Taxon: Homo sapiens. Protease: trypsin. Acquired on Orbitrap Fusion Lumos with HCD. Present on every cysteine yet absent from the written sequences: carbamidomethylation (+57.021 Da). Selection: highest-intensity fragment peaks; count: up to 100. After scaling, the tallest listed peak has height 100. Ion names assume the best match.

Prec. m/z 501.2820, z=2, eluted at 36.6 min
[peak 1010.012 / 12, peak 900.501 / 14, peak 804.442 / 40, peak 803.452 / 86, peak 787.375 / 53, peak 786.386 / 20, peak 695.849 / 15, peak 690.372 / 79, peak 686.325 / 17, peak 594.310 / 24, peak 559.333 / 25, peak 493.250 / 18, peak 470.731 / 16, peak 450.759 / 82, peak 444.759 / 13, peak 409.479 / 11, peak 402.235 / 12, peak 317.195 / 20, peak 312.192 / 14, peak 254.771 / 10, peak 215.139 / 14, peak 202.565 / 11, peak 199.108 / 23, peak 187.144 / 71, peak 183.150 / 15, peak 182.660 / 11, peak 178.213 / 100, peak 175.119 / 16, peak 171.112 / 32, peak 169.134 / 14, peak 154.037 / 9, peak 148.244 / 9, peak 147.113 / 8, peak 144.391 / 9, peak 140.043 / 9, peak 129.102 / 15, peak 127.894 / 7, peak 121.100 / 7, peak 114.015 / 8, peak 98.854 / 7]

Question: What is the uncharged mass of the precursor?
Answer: The calculation (m/z − 1.00728) × 2 returns 1000.549 Da.

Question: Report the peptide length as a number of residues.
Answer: Its length is 8 residues.

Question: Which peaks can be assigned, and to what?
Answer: 175.119 (y1 +R) | 317.195 (y3 +AA) | 559.333 (y4 +K[GG]) | 690.372 (y5 +M) | 803.452 (y6 +L) | 402.235 (y6 2+) | 900.501 (y7 +P) | 450.759 (y7 2+) | 199.108 (b2 +TP) | 312.192 (b3 +L) | 171.112 (a2)

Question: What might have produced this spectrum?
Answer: TPLMK[GG]AAR
How sure: 99%

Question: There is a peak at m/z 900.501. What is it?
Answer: That's y7 at m/z 900.501, in other words the last 7 residues (PLMKAAR), charge 1+.

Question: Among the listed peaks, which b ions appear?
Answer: b2 and b3.